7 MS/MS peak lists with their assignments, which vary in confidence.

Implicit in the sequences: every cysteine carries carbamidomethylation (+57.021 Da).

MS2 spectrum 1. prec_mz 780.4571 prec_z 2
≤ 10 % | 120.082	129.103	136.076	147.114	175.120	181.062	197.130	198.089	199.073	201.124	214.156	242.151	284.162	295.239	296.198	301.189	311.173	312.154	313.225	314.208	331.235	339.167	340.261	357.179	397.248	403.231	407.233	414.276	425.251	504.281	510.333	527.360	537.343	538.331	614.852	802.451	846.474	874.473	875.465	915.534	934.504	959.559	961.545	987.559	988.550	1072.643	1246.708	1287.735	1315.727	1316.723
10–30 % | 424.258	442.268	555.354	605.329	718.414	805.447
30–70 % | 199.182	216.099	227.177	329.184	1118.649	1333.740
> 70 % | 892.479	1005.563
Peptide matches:
  LISQIISSLTTS(+27.99)LR	probable
Monoisotopic mass: 1558.8930 Da
Measured neutral mass: 1558.900 Da
Assigned peaks: 175.120 [y_1], 403.231 [y_3], 504.281 [y_4], 605.329 [y_5], 718.414 [y_6], 805.447 [y_7], 892.479 [y_8], 1005.563 [y_9], 1118.649 [y_10], 1246.708 [y_11], 1333.740 [y_12], 227.177 [b_2], 314.208 [b_3], 442.268 [b_4], 555.354 [b_5], 874.473 [y_8-H2O], 987.559 [y_9-H2O], 614.852 [y_11-H2O^2], 1315.727 [y_12-H2O], 1316.723 [y_12-NH3], 296.198 [b_3-H2O], 424.258 [b_4-H2O], 537.343 [b_5-H2O], 538.331 [b_5-NH3], 199.182 [a_2], 414.276 [a_4], 527.360 [a_5], 198.089 [int(SQ-H2O)], 201.124 [int(IS)], 214.156 [int(QI-CO)], 216.099 [int(SQ)], 242.151 [int(QI)], 311.173 [int(ISQ-H2O)], 329.184 [int(ISQ)]

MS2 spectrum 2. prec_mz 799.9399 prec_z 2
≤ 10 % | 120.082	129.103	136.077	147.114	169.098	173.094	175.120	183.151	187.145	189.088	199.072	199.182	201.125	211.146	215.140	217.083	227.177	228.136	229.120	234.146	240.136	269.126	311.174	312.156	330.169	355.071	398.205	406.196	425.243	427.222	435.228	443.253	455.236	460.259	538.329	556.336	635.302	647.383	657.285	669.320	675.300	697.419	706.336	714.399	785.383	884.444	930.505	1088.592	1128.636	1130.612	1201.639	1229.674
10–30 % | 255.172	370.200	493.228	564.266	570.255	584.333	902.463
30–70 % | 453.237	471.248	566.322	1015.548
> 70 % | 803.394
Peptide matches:
  (+27.99)-LLDTILVPAAASGDSK	probable
Monoisotopic mass: 1597.8563 Da
Measured neutral mass: 1597.865 Da
Assigned peaks: 147.114 [y_1], 234.146 [y_2], 406.196 [y_4], 493.228 [y_5], 564.266 [y_6], 635.302 [y_7], 706.336 [y_8], 803.394 [y_9], 902.463 [y_10], 1015.548 [y_11], 1128.636 [y_12], 1229.674 [y_13], 255.172 [b_2], 370.200 [b_3], 471.248 [b_4], 584.333 [b_5], 697.419 [b_6], 129.103 [y_1-H2O], 785.383 [y_9-H2O], 453.237 [b_4-H2O], 566.322 [b_5-H2O], 227.177 [a_2], 443.253 [a_4], 556.336 [a_5], 169.098 [int(PA)], 187.145 [int(TI-CO)], 189.088 [int(DT-CO)], 199.072 [int(DT-H2O)], 201.125 [int(LD-CO)], 215.140 [int(TI)], 217.083 [int(DT)], 229.120 [int(LD)], 240.136 [int(PAA)], 311.174 [int(PAAA)], 312.156 [int(LDT-H2O)], 330.169 [int(LDT)], 398.205 [int(PAAAS)]

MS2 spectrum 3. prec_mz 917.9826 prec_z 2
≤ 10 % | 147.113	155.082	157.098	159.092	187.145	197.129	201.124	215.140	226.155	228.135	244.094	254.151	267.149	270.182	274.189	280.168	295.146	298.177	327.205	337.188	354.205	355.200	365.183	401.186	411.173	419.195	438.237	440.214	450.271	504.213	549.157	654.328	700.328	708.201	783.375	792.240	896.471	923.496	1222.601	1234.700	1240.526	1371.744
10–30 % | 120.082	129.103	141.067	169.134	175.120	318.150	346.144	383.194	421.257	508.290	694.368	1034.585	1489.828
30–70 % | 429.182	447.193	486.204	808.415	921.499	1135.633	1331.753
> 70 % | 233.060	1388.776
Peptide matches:
  (+27.99)-GM(+15.99)LTGPVTILNWSFVR	probable
Monoisotopic mass: 1833.9447 Da
Measured neutral mass: 1833.951 Da
Assigned peaks: 175.120 [y_1], 274.189 [y_2], 421.257 [y_3], 508.290 [y_4], 694.368 [y_5], 808.415 [y_6], 921.499 [y_7], 1034.585 [y_8], 1135.633 [y_9], 1234.700 [y_10], 1331.753 [y_11], 1388.776 [y_12], 1489.828 [y_13], 233.060 [b_2], 346.144 [b_3], 447.193 [b_4], 504.213 [b_5], 1371.744 [y_12-NH3], 383.194 [b_4-CH4SO], 429.182 [b_4-H2O], 440.214 [b_5-CH4SO], 486.204 [b_5-H2O], 783.375 [b_8-H2O], 318.150 [a_3], 419.195 [a_4], 155.082 [int(GP)], 169.134 [int(PV-CO)], 187.145 [int(LT-CO)], 197.129 [int(PV)], 201.124 [int(VT)], 215.140 [int(LT)], 228.135 [int(LN)], 254.151 [int(GPV)], 280.168 [int(PVT-H2O)], 298.177 [int(PVT)], 355.200 [int(TGPV)], 120.082 [Imm-F], 159.092 [Imm-W]

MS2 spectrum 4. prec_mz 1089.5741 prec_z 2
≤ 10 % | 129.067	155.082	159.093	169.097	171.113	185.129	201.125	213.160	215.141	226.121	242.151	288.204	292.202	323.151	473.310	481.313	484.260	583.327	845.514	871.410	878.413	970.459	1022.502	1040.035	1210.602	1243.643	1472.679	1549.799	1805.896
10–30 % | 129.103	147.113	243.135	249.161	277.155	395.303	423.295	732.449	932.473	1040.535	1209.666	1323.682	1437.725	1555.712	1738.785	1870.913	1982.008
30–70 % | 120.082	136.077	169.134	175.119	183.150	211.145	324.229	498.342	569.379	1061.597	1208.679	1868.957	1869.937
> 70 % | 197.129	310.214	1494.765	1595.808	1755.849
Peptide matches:
  VPIICTGNDFS(+27.99)TLYAPLIR	favoured
  VPIICTGNDFST(+27.99)LYAPLIR	outside chance
The peaks do not settle the modification site.
Measured neutral mass: 2177.134 Da
Assigned peaks, assuming the first: 175.119 [y_1], 288.204 [y_2], 498.342 [y_4], 569.379 [y_5], 732.449 [y_6], 845.514 [y_7], 1061.597 [y_9], 1208.679 [y_10], 1323.682 [y_11], 1437.725 [y_12], 1494.765 [y_13], 1595.808 [y_14], 1755.849 [y_15], 878.413 [y_15^2], 1868.957 [y_16], 1982.008 [y_17], 1040.035 [y_18^2], 197.129 [b_2], 310.214 [b_3], 423.295 [b_4], 583.327 [b_5], 970.459 [b_9], 481.313 [y_4-NH3], 1738.785 [y_15-NH3], 292.202 [b_3-H2O], 169.134 [a_2], 395.303 [a_4], 169.097 [int(AP)], 183.150 [int(PI-CO)], 211.145 [int(PI)], 215.141 [int(TL)], 249.161 [int(LY-CO)], 277.155 [int(LY)], 324.229 [int(PII)], 484.260 [int(PIIC)], 120.082 [Imm-F], 136.077 [Imm-Y], 1040.535 [y_18^2+i]

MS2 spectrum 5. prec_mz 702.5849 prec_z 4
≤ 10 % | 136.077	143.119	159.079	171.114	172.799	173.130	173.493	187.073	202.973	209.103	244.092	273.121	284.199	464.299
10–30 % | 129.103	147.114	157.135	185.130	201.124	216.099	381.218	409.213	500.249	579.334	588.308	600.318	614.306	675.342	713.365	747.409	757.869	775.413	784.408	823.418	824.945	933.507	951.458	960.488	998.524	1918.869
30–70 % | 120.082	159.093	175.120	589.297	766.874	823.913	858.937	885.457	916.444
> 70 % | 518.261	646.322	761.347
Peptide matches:
  IGIAHSPAWFEAHDLADSQDGAS(+27.99)IDR	probable
Monoisotopic mass: 2806.2947 Da
Measured neutral mass: 2806.310 Da
Assigned peaks: 175.120 [y_1], 518.261 [y_4], 589.297 [y_5], 646.322 [y_6], 761.347 [y_7], 171.114 [b_2], 284.199 [b_3], 579.334 [b_6], 747.409 [b_8], 933.507 [b_9], 766.874 [b_14^2], 823.418 [b_15^2], 858.937 [b_16^2], 916.444 [b_17^2], 273.121 [y_2-NH3], 500.249 [y_4-H2O], 757.869 [b_14-H2O^2], 143.119 [a_2], 157.135 [int(IA-CO)], 159.079 [int(AD-CO)], 185.130 [int(IA)], 187.073 [int(AD)], 209.103 [int(AH)], 216.099 [int(SQ)], 120.082 [Imm-F], 159.093 [Imm-W]

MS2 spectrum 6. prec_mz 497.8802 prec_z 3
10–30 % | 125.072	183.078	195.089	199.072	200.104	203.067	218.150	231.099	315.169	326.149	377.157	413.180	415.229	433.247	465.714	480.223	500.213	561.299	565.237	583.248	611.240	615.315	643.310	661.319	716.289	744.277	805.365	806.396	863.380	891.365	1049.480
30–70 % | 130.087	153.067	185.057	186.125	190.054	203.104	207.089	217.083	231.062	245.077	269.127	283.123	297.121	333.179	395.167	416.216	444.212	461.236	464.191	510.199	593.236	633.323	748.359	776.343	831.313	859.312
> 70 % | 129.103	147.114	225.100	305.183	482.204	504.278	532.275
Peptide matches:
  HSTSSTDDEAQS(+27.99)AK	favoured
  HSTSST(+27.99)DDEAQSAK	outside chance
The peaks do not settle the modification site.
Measured neutral mass: 1490.619 Da
Assigned peaks, assuming the first: 147.114 [y_1], 218.150 [y_2], 333.179 [y_3], 461.236 [y_4], 532.275 [y_5], 661.319 [y_6], 776.343 [y_7], 891.365 [y_8], 225.100 [b_2], 326.149 [b_3], 413.180 [b_4], 207.089 [b_4^2], 500.213 [b_5], 716.289 [b_7], 831.313 [b_8], 129.103 [y_1-H2O], 130.087 [y_1-NH3], 315.169 [y_3-H2O], 444.212 [y_4-NH3], 643.310 [y_6-H2O], 395.167 [b_4-H2O], 482.204 [b_5-H2O], 583.248 [b_6-H2O]

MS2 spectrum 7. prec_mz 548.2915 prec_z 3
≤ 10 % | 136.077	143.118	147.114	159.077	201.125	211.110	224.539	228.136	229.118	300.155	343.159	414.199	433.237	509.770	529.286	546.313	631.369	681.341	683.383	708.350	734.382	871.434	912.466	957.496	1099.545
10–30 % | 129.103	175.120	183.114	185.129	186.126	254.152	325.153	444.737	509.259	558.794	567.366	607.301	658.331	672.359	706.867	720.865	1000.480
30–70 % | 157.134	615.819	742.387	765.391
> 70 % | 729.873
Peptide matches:
  LAS(+27.99)INVENVETNRR	probable
Monoisotopic mass: 1641.8434 Da
Measured neutral mass: 1641.853 Da
Assigned peaks: 175.120 [y_1], 546.313 [y_4], 444.737 [y_7^2], 509.259 [y_8^2], 558.794 [y_9^2], 615.819 [y_10^2], 672.359 [y_11^2], 729.873 [y_12^2], 765.391 [y_13^2], 185.129 [b_2], 300.155 [b_3], 529.286 [y_4-NH3], 658.331 [y_5-NH3], 871.434 [y_7-NH3], 1000.480 [y_8-NH3], 1099.545 [y_9-NH3], 607.301 [y_10-NH3^2], 720.865 [y_12-H2O^2], 157.134 [a_2], 201.125 [int(S(+27.99)I-CO)], 211.110 [int(S(+27.99)I-H2O)], 228.136 [int(IN)], 229.118 [int(S(+27.99)I)], 414.199 [int(AS(+27.99)IN)]

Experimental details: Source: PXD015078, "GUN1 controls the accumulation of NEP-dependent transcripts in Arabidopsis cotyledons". The biological material was derived from Arabidopsis thaliana. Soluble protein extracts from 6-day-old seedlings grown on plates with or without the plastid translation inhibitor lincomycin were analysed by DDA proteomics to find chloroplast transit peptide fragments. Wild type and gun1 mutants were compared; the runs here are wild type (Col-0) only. Enzymatic digestion was performed using trypsin. Acquired on Q Exactive.